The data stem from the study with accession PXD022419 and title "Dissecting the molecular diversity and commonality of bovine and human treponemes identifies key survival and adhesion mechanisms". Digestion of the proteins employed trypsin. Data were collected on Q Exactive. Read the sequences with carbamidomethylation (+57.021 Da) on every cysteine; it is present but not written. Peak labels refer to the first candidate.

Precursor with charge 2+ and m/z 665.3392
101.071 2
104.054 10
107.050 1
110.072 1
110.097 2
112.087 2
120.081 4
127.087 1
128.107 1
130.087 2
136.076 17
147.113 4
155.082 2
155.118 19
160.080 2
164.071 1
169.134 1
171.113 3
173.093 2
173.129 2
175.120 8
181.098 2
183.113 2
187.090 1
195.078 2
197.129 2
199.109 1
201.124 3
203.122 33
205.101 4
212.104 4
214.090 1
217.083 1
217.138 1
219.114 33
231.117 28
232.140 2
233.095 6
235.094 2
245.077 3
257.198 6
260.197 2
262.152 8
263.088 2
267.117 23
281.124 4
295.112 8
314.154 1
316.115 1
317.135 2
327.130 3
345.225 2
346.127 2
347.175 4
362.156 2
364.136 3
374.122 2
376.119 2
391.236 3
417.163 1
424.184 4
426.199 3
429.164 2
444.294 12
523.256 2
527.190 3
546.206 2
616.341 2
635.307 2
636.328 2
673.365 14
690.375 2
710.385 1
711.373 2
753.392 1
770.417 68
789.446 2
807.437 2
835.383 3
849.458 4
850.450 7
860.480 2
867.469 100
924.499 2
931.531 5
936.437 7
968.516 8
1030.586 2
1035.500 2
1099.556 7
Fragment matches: {"imm M": 104.05, "imm R-NH3": 112.09, "internal PG-CO": 127.09, "internal PG": 155.08, "internal IG": 171.11, "y1": 175.12, "internal TP-H2O": 181.10, "internal TP": 199.11, "a2": 203.12, "internal MT-CO": 205.10, "internal PGG": 212.10, "b2": 231.12, "y2": 232.14, "internal MT": 233.10, "internal MM-CO": 235.09, "internal MM": 263.09, "internal PGGD": 327.13, "y3": 345.23, "internal MMT-H2O": 346.13, "b3": 362.16, "internal MMT": 364.14, "internal PPGGD": 424.18, "internal PGGDV": 426.20, "y4": 444.29, "internal PPGGDV": 523.26, "y6": 616.34, "y7": 673.37, "y8-NH3": 753.39, "y8": 770.42, "y9-H2O": 849.46, "y9-NH3": 850.45, "y9": 867.47, "y10": 968.52, "y11": 1099.56}
Call: VMMTPPGGDVIGR 99%
Modified residues: none
Calculated monoisotopic mass: 1328.6581 Da
Precursor mass error: +4.3 ppm
Matched intensity: 61%
Cleavages seen: 10 of 12
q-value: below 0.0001
Protein: UDP-N-acetylglucosamine 1-carboxyvinyltransferase (murA, A0AA87NT94)
Position in protein: 109-121
Observed mass: 1328.664 Da
Apparently also in the isolation window: YMVTAEDEMLK, 2+, precursor 665.31. Ions: y1 147.11, y2 260.20, b2 295.11, y3 391.24, y5 635.31, y7 835.38, y8 936.44, y9 1035.50